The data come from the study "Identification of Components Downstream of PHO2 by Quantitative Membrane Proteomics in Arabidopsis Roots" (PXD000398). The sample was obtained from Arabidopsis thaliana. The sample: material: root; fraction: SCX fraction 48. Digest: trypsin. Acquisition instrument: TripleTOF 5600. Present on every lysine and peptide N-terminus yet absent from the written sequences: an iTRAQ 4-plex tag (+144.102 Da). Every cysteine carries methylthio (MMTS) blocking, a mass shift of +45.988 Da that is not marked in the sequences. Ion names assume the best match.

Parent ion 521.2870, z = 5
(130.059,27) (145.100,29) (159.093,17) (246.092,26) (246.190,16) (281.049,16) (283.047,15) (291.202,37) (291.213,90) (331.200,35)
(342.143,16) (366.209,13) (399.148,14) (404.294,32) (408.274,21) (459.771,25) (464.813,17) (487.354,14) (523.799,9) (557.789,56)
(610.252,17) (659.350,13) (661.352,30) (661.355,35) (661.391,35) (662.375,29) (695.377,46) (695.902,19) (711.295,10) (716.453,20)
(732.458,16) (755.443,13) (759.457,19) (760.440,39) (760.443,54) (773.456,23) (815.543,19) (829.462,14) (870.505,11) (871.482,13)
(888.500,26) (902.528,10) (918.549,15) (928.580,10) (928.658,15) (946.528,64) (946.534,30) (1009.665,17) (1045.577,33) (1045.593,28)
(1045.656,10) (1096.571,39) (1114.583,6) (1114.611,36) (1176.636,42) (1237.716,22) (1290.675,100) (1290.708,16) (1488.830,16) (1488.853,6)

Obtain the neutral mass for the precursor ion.
The calculation (m/z − 1.00728) × 5 returns 2601.399 Da.

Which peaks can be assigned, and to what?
{"291.213": "y1 +K", "404.294": "y2 +L", "716.453": "y5 +PNT", "773.456": "y6 +G", "888.500": "y7 +D", "1114.583": "y9 +PE", "557.789": "y9^2", "760.443": "b4", "946.528": "b5 +W", "1045.593": "b6 +V", "1176.636": "b7 +M", "1290.675": "b8 +N", "695.377": "b9^2 +V", "1488.830": "b10 +V", "755.443": "y6-H2O", "1096.571": "y9-H2O", "246.092": "MN internal", "399.148": "PEDG internal", "159.093": "imm(W)"}

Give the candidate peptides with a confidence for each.
EKDVWVMNVVPEDGPNTLK
Match confidence: almost certain
Also possible: none found

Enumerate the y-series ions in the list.
y1, y2, y5, y6, y7 and y9.